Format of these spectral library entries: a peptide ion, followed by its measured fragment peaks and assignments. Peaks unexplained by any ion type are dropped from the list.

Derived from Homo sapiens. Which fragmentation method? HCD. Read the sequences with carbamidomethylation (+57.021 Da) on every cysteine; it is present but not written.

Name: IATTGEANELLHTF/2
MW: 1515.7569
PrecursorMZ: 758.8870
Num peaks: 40
110.071 20 immonium H
120.081 20 immonium F
157.134 45 a2
159.077 7 TG internal
173.092 16 AT internal
175.107 13 TT-CO internal
185.093 36 TT-H2O internal
185.128 84 b2
203.102 24 TT internal
239.114 23 HT internal
251.150 26 LH internal
267.134 26 y2
268.165 20 b3-H2O
286.176 36 b3
369.213 53 b4-H2O
386.182 47 y3-H2O
389.165 8 TTGE internal
404.193 100 y3
426.235 9 b5-H2O
499.265 25 y4-H2O
517.277 33 y4
555.279 14 b6-H2O
573.290 7 b6
612.346 8 y5-H2O
626.318 6 b7-H2O
630.362 45 y5
657.819 8 y12-H2O++
666.826 8 y12++
749.879 23 p-H2O++
855.439 8 y7-H2O
873.443 61 y7
887.418 6 b9
926.469 16 y8-H2O
944.480 82 y8
1073.530 29 y9
1112.545 16 y10-H2O
1130.547 88 y10
1231.609 37 y11
1315.628 8 y12-NH3
1332.638 31 y12
Est. probability: 99%

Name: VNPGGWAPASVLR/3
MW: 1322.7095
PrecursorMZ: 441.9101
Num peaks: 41
127.087 4 PG-CO internal
141.102 21 AP-CO internal
155.082 13 PG internal
158.092 4 y1-NH3
159.091 8 immonium W
159.112 3 SV-CO internal
169.097 26 AP internal
175.119 20 y1
186.124 4 a2
187.107 3 SV internal
197.092 13 b2-NH3
212.103 19 NP internal
214.119 18 b2
238.118 4 PAS-H2O internal
240.135 5 APA internal
244.109 3 GW internal
256.130 5 PAS internal
269.124 3 NPG internal
271.177 10 y2-NH3
288.203 9 y2
301.129 3 GGW internal
312.695 11 y6-H2O++
315.144 4 GWA internal
321.700 42 y6++
355.196 4 PASV internal
387.271 8 y3
398.181 13 PGGW internal
408.186 3 b5-NH3
469.218 20 PGGWA internal
474.303 75 y4
527.330 8 y5-H2O
545.341 67 y5
594.268 8 b6-NH3
611.292 5 b6
624.384 6 y6-H2O
642.393 100 y6
665.306 9 b7-NH3
682.331 6 b7
713.430 17 y7
956.533 5 y9
1013.555 8 y10
Est. probability: 99%

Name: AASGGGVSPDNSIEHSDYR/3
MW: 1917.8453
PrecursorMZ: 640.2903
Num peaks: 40
110.073 4 immonium H
115.088 23 a2
129.104 8 GV-CO internal
143.083 34 b2
145.062 7 SG internal
157.098 3 GV internal
185.093 10 SP internal
212.104 3 b3-H2O
214.120 3 GGV internal
230.115 9 b3
259.105 17 SGGG internal
269.127 8 b4-H2O
327.131 4 PDN internal
338.185 93 y2
383.173 7 b6-H2O
482.239 6 b7-H2O
540.243 13 y4
560.759 8 y9++
618.276 10 y10++
634.289 7 p-H2O+++
658.291 7 y11-NH3++
666.799 69 y11++
677.304 20 y5
701.306 3 y12-H2O++
701.806 10 y12-NH3++
710.315 100 y12++
759.846 7 y13++
760.353 9 y13++ isotope
788.362 17 y14++
806.347 25 y6
816.874 18 y15++
845.388 15 y16++
880.395 4 y17-NH3++
888.898 18 y17++
919.438 7 y7
1006.464 10 y8
1120.511 6 y9
1235.546 3 y10
1332.594 24 y11
1419.630 3 y12
Est. probability: 99%

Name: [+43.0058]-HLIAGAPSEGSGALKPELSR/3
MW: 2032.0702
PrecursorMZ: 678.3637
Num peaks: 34
153.077 35 a1
175.119 10 y1
181.072 72 b1
185.092 10 PS internal
242.150 14 IAG internal
266.161 8 a2
294.156 95 b2
296.124 9 PSE-H2O internal
313.187 8 IAGA internal
314.135 11 PSE internal
371.156 8 PSEG internal
375.235 12 y3
379.246 7 a3
407.240 18 b3
478.276 9 b4
535.301 11 b5
557.814 10 y11++
601.330 100 y5
622.334 7 y12++
705.374 10 y14-H2O++
714.378 87 y14++
729.424 27 y6
749.898 11 y15++
778.407 13 y16++
813.925 25 y17++
842.509 20 y7
870.470 10 y18++
913.550 9 y8
970.567 25 y9
1057.600 14 y10
1114.620 36 y11
1243.675 12 y12
1330.695 22 y13
1427.748 38 y14
Est. probability: 99%

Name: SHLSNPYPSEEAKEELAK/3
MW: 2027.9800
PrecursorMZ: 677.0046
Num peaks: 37
110.073 4 immonium H
129.103 14 y1-H2O
130.088 7 y1-NH3
136.077 22 immonium Y
147.114 15 y1
197.105 4 a2
218.152 4 y2
225.100 81 b2
261.126 5 b5-H2O++
318.661 15 b6++
320.172 3 b3-H2O
331.237 4 y3
338.184 40 b3
400.195 3 b7++
425.217 8 b4
443.178 8 PSEE internal
460.280 3 y4
521.250 23 b5-H2O
539.261 93 b5
589.322 7 y5
615.818 50 y11++
636.315 19 b6
647.996 11 y17+++
671.003 9 p-H2O+++
717.423 4 y6
737.374 9 y13-NH3++
745.878 26 y13++
788.453 8 y7
799.381 22 b7
802.894 8 y14++
846.423 13 y15++
902.960 22 y16++
917.498 12 y8
1046.547 7 y9
1133.579 9 y10
1212.620 9 y11-H2O
1230.630 100 y11
Est. probability: 99%